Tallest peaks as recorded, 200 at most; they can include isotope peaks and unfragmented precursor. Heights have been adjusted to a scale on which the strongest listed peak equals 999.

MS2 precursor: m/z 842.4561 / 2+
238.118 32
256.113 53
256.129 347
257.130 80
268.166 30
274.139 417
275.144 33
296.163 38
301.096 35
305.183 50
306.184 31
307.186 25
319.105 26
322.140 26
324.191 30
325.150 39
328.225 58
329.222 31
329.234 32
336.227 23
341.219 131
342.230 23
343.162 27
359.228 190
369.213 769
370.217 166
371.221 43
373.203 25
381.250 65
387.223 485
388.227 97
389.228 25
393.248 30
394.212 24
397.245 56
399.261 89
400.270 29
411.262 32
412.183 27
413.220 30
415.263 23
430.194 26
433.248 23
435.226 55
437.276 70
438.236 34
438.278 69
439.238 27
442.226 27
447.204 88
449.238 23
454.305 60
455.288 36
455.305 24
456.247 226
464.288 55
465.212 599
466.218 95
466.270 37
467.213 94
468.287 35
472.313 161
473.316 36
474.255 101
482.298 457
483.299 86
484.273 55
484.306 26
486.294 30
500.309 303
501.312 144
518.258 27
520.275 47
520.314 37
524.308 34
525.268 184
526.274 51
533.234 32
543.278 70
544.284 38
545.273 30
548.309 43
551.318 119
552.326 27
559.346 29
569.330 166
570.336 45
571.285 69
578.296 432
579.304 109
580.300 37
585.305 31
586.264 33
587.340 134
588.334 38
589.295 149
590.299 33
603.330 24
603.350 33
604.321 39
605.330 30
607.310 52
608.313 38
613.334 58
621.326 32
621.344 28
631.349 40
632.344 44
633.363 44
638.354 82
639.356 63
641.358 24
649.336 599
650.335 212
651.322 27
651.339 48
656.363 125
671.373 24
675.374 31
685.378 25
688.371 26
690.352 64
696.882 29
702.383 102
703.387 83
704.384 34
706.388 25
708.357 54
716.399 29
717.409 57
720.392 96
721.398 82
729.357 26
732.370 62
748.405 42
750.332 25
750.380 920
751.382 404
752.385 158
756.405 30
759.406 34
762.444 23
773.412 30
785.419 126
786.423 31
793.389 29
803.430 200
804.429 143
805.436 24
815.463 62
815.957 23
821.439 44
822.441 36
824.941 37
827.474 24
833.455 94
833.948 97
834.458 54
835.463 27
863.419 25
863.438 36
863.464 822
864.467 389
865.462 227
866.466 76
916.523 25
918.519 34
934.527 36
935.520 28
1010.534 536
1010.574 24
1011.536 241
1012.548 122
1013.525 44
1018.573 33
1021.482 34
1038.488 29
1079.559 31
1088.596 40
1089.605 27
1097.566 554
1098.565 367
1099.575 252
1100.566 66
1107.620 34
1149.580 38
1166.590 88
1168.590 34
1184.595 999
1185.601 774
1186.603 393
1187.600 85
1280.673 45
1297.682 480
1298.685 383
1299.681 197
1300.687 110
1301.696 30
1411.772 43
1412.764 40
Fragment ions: 1184.595 y11, 750.380 y7, 863.464 y8, 1185.601 y11 13C, 369.213 b4-H2O, 649.336 y6, 1097.566 y10, 1010.534 y9, 387.223 b4, 1297.682 y12, 482.298 b5-H2O, 578.296 y5, 274.139 b3, 751.382 y7 13C, 1186.603 y11 13C2, 864.467 y8 13C, 1298.685 y12 13C, 1098.565 y10 13C, 256.129 b3-H2O, 500.309 b5, 1099.575 y10 13C2, 1011.536 y9 13C, 865.462 y8 13C2, 650.335 y6 13C, 803.430 b8-H2O, 1299.681 y12 13C2, 359.228 a4, 370.217 b4-H2O 13C, 569.330 b6-H2O, 472.313 a5, 752.385 y7 13C2, 501.312 b5 13C, 804.429 b8-H2O 13C, 587.340 b6, 656.363 b7-H2O, 1012.548 y9 13C2, 1300.687 y12 13C3, 579.304 y5 13C, 388.227 b4 13C, 833.455 parent-H2O++, 399.261 internal-ATIL, 1166.590 y11-H2O, 483.299 b5-H2O 13C, 1187.600 y11 13C3, 257.130 b3-H2O 13C, 866.466 y8 13C3, 732.370 y7-H2O, 328.225 internal-TIL, 435.226 internal-LSSF, 305.183 y3, 651.339 y6 13C2, 570.336 b6-H2O 13C, 821.439 b8, 371.221 b4-H2O 13C2, 1088.596 b11-H2O, 822.441 b8 13C, 934.527 b9, 473.316 a5 13C, 275.144 b3 13C, 1079.559 y10-H2O, 756.405 y14++, 559.346 a6, 696.882 y13-H2O++, 1089.605 b11-H2O 13C, 484.306 b5-H2O 13C2, 322.140 internal-SSF, 916.523 b9-H2O, 389.228 b4 13C2, 805.436 b8-H2O 13C2, 433.248 internal-FLTA, 449.238 internal-SFLT
Possible peptides: {"TATILSSFLTAVC[+71.0371]SAK": 0.75}
Observed mass: 1682.898 Da

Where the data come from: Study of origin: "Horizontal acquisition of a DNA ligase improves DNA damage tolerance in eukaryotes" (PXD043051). The sample was sourced from Adineta vaga. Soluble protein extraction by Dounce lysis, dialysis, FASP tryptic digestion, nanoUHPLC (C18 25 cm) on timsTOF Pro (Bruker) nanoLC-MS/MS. Digestion of the proteins employed trypsin. Tandem mass spectra were obtained on timsTOF Pro.